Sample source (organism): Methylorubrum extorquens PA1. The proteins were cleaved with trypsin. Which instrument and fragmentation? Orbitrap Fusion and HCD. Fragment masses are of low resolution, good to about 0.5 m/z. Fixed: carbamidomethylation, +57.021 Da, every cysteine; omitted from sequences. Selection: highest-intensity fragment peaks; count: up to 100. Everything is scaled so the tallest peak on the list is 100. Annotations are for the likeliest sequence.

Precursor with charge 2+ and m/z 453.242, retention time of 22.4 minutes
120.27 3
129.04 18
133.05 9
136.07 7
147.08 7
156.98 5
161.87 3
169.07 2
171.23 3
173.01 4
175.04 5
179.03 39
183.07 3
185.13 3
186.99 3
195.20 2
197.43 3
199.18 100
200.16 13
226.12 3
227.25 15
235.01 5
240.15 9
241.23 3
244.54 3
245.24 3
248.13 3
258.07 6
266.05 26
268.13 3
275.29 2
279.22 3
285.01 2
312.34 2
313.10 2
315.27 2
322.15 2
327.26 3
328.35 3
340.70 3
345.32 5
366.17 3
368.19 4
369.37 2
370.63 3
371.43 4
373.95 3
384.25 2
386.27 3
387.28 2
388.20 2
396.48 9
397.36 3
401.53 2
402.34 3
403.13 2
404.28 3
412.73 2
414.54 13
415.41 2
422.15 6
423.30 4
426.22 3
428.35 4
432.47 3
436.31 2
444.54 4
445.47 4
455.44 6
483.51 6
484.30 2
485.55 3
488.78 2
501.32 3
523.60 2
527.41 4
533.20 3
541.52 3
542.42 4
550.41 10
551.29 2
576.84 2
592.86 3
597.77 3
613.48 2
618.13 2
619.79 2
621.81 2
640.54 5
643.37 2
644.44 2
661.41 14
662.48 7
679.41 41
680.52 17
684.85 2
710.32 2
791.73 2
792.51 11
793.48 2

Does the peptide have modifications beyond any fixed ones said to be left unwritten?
No reportable modification.

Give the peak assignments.
y1 (179.03), y2 (266.05), y4 (422.15), y5 (550.41), y6 (679.41), y7 (792.51), b2 (227.25), b5 (541.52), b6 (640.54), y6-H2O (661.41), a2 (199.18), y5+i (551.29), y6-H2O+i (662.48), y6+i (680.52), y7+i (793.48)

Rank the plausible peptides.
LIEKGVSC
How sure: confident, 99%
Runners-up: nothing close

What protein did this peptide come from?
Tungsten-containing formylmethanofuran dehydrogenase, subunit B (Mext_1827, A0ABF7PFG9), residues 355 to 362.

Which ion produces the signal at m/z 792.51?
m/z 792.51 is identified as y7, representing the last 7 residues (IEKGVSC), charge 1+.